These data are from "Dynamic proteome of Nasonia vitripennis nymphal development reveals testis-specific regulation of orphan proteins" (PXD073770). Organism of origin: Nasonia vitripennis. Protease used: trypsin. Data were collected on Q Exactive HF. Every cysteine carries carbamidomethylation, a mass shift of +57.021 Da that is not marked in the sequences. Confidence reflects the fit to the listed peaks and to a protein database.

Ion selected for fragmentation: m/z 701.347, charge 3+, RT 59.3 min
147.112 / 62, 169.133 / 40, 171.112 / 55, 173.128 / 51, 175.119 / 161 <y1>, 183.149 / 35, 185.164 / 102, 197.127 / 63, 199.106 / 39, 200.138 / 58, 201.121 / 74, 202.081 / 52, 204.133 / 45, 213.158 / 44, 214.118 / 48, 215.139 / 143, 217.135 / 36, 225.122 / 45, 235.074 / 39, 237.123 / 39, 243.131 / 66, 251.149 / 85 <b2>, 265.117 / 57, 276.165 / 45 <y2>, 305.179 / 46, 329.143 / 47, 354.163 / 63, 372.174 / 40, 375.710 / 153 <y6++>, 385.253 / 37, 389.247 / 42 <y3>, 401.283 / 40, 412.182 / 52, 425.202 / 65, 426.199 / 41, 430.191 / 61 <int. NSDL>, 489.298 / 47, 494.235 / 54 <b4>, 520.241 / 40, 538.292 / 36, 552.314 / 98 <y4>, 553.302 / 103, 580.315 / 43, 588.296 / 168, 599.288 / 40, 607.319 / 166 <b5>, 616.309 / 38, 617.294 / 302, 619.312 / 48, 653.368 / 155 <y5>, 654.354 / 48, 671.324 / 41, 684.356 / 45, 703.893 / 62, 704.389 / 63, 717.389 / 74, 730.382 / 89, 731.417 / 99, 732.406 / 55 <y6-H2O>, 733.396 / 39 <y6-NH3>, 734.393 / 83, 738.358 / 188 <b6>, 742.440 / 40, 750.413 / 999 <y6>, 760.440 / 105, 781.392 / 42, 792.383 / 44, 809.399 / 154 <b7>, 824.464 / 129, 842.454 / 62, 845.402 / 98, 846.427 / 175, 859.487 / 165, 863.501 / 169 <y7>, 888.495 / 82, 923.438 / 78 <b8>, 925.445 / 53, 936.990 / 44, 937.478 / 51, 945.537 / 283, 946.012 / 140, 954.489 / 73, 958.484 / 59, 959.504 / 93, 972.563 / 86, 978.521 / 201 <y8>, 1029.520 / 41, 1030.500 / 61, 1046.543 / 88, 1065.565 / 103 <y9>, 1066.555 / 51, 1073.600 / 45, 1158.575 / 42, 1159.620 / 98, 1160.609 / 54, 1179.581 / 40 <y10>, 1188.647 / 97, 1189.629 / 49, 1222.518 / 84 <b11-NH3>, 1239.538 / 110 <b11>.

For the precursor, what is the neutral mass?
By the relation M = (m/z − 1.00728) × 3, M is 2101.019 Da.

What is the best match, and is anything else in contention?
LHENLMANNSDLPTYITR (99%)